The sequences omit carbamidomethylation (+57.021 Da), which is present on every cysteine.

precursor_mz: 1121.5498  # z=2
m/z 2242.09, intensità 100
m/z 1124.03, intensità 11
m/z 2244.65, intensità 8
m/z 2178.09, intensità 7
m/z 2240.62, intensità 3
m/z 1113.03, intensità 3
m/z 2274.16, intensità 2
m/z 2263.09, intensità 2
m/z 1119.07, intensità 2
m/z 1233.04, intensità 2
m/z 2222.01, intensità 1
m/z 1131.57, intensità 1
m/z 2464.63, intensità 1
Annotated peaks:
1113.03: prec-NH3²⁺
2242.09: prec
Proposed sequence: LCYLIGQHGASLSSYLQGM[Oxidation]K
Estimated probability: 0.60

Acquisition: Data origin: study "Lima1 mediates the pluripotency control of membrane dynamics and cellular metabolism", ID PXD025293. Species sampled: Mus musculus. Sample details: treatment: proximity-dependent biotinylation of Lima1 interactors; extract: anti-biotin antibody enrichment of biotinylated peptides. The proteins were cleaved with trypsin. Spectra were acquired on timsTOF Pro. Multiply charged fragments may be listed at their singly charged m/z, since the data were charge-deconvoluted.